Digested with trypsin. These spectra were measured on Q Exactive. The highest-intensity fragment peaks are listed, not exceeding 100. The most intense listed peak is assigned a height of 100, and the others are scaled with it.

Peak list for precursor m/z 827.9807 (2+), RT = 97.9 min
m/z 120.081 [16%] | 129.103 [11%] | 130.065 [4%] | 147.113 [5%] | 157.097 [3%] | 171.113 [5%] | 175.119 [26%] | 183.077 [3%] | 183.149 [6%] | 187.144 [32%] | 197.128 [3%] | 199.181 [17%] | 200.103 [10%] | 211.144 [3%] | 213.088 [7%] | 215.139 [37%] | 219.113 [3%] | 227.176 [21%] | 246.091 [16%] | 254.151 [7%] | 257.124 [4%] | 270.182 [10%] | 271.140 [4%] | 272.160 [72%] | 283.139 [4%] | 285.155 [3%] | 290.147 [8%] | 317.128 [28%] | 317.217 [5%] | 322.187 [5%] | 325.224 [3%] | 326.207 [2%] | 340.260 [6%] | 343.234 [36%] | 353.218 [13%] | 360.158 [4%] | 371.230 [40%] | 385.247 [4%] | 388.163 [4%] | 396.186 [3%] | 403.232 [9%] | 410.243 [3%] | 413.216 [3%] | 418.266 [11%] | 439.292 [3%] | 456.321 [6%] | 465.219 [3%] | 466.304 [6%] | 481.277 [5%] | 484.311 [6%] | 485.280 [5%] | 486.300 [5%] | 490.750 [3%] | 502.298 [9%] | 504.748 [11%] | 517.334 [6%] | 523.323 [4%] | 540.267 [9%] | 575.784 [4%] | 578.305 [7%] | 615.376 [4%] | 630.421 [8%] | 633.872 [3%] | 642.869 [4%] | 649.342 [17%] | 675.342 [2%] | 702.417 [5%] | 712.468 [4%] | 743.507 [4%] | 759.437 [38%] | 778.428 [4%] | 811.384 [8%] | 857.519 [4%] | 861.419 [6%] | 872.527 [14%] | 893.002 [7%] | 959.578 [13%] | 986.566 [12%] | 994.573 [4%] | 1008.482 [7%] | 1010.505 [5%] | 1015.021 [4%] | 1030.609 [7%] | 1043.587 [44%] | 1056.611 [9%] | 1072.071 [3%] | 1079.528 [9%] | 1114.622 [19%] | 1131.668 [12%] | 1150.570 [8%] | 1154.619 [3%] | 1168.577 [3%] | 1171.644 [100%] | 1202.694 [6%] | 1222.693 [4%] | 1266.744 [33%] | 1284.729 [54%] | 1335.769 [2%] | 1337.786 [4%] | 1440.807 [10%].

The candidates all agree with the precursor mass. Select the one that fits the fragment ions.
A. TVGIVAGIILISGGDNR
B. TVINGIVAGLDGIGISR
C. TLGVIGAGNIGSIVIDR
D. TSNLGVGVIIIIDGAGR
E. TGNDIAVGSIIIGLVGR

C
Compare the matched b and y ions: 5 for A, 2 for B, 18 for C, 1 for D and 2 for E.

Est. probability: 99%
Assignments: 175.119 y1; 290.147 y2; 403.232 y3; 502.298 y4; 702.417 y6; 759.437 y7; 872.527 y8; 986.566 y9; 1043.587 y10; 1114.622 y11; 1171.644 y12; 1284.729 y13; 642.869 y13++; 1440.807 y15; 215.139 b2; 272.160 b3; 371.230 b4; 484.311 b5; 1154.619 y12-NH3; 197.128 b2-H2O; 254.151 b3-H2O; 353.218 b4-H2O; 466.304 b5-H2O; 523.323 b6-H2O; 187.144 a2; 343.234 a4; 456.321 a5; 129.103 internal-GV-CO; 157.097 internal-GV; 171.113 internal-LG; 270.182 internal-LGV; 285.155 internal-GNI
Probable co-eluting peptide: AIHQQAPDFAAQATASEILVTGIK, 3+, precursor 827.44. Ions: 147.113 y1; 317.217 y3; 322.187 b3; 418.266 y4; 517.334 y5; 578.305 b5; 630.421 y6; 649.342 b6; 743.507 y7; 861.419 b8; 959.578 y9; 1030.609 y10; 1079.528 b10; 1131.668 y11; 1150.570 b11; 1202.694 y12